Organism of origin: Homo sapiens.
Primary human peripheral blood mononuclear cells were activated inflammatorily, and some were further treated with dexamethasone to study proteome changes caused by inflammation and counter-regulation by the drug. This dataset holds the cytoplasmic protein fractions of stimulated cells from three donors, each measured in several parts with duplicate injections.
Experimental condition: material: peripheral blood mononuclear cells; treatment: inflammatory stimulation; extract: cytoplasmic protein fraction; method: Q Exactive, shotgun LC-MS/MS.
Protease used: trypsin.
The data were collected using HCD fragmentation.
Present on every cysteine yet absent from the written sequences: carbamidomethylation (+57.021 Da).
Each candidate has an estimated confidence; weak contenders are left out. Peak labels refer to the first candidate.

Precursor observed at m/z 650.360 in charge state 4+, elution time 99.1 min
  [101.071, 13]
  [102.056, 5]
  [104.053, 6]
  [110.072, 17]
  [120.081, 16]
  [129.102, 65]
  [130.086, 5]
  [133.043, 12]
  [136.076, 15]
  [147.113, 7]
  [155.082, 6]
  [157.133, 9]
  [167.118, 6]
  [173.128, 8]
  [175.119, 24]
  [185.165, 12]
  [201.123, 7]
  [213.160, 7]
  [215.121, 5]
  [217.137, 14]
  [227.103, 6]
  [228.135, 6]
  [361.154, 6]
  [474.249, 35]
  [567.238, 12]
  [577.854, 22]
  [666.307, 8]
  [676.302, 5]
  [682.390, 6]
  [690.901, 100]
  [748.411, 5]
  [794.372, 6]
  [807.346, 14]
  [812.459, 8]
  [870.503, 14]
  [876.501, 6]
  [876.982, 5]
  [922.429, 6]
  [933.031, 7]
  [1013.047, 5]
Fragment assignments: y1+ at 175.119 | y8+ at 870.503 | y10++ at 577.854 | y12++ at 690.901 | y13++ at 748.411 | y14++ at 812.459 | y16++ at 933.031 | y17++ at 1013.047 | y12-NH3++ at 682.390 | internal SLC at 361.154 | imm Q at 101.071 | imm E at 102.056 | imm M at 104.053 | imm C(cam) at 133.043
Potential peptides:
1. KMISLCLQKDPEKRPTAAELLR selected as M+1	85%
Theoretical neutral mass: 2596.4193 Da | Intensity explained: 43% | Protein: Serine/threonine-protein kinase OSR1 (OXSR1, O95747) | Protein's organism: Homo sapiens | Residues the ladder does not order: K1-L5, L7-Q8, P11-E12, K13-R14, P15-L21